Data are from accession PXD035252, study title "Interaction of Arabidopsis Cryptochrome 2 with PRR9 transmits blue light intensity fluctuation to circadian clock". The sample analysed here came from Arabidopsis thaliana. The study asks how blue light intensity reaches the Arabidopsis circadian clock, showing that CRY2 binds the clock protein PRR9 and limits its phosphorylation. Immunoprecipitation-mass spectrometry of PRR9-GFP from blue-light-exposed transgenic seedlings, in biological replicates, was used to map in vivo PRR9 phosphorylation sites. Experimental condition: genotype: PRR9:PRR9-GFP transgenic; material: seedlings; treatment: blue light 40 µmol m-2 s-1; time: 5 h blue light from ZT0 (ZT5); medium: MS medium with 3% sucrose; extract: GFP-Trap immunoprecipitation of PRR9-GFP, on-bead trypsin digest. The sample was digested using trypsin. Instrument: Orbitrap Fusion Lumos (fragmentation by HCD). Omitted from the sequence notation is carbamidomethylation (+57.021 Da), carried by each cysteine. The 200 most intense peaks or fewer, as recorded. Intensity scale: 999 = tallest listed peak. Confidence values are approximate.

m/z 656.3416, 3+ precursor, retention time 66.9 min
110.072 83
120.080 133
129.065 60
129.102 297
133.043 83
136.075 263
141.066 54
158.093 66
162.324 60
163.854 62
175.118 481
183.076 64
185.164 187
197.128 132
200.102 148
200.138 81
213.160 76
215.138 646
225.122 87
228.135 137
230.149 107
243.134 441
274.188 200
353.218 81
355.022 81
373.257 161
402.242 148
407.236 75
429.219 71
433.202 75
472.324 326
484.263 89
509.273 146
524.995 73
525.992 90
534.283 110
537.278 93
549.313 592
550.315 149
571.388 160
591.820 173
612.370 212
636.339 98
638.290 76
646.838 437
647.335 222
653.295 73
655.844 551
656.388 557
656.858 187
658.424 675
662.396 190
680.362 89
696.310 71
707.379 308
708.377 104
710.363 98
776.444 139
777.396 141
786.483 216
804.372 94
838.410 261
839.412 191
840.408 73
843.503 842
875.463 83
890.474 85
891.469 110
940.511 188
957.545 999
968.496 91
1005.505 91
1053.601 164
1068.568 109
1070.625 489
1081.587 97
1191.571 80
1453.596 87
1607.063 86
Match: AQTVHVAPSADNNLFQVR, probability 99%
Modifications: none | Monoisotopic mass: 1966.0021 Da | Intensity explained: 25% | Cleavages seen: 13 of 17 | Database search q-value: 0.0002 | Protein: (thale cress) hypothetical protein (At3g05850, A0A384KT86) | Position in protein: 628-645 | Neutral mass: 1966.003 Da | Residues whose order the peaks leave open: A1-Q2, T3-H5, P8-S9
What each peak is:
- immonium H, 110.072
- immonium F, 120.080
- y1-NH3, 158.093
- y1, 175.118
- b2-NH3, 183.076
- b2, 200.102
- y2, 274.188
- y3, 402.242
- internal VHVA, 407.236
- b5, 537.278
- y4, 549.313
- y4 M+1, 550.315
- b6, 636.339
- y5, 662.396
- b7, 707.379
- b7 M+1, 708.377
- y6, 776.444
- b16-H2O++, 838.410
- y16-H2O++, 875.463
- y7, 890.474
- b9, 891.469
- y8, 1005.505
- b12, 1191.571
Further peaks fit a co-eluting peptide: ELLNGQSVVVVR (2+, m/z 656.88): b2 243.134, y3 373.257, y4 472.324, y5 571.388, y6 658.424, y7 786.483, y8 843.503, b9 940.511, y9 957.545, y10 1070.625